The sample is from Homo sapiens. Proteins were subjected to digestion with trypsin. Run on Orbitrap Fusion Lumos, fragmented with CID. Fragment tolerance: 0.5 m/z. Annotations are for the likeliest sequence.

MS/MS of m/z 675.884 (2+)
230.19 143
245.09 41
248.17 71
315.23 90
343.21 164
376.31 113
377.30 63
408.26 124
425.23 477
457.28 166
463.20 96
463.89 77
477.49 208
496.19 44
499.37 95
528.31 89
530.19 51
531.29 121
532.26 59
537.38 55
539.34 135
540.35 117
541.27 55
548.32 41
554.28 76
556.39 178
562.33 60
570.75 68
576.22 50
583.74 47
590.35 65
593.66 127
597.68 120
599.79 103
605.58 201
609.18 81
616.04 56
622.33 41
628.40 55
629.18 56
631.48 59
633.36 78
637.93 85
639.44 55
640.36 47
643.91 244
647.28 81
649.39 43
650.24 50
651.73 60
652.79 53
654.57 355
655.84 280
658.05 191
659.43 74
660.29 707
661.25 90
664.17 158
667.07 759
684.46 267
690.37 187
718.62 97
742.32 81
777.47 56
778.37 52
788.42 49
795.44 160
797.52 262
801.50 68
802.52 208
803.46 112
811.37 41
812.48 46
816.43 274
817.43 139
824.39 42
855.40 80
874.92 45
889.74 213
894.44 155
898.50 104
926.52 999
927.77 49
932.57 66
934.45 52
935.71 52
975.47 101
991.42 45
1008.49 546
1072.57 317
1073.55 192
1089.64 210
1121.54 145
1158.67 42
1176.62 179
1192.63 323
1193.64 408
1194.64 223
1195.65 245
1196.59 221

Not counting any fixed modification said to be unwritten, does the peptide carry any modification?
Yes, record a TMT 6/10/11-plex tag on the N-terminus.

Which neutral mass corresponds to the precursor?
1349.753 Da [(m/z − 1.00728) × 2].

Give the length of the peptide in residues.
It has 9 residues.

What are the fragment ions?
425.23 y3, 554.28 y4, 795.44 y6, 894.44 y7, 1008.49 y8, 343.21 b1, 457.28 b2, 556.39 b3, 684.46 b4, 797.52 b5, 926.52 b6, 1089.64 b7, 1176.62 b8, 245.09 y2-17, 649.39 y5-18, 650.24 y5-17, 777.47 y6-18, 991.42 y8-17, 539.34 b3-17, 1072.57 b7-17, 1158.67 b8-18, 315.23 a1, 528.31 a3, 667.07 p-18^2+, 1073.55 b7-17 isotope

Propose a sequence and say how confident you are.
[TMT6plex]-LNVQLEYSR
Assignment confidence: confident
Other contenders: none

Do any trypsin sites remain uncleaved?
None present.

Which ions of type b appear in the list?
b1, b2, b3, b4, b5, b6, b7 and b8.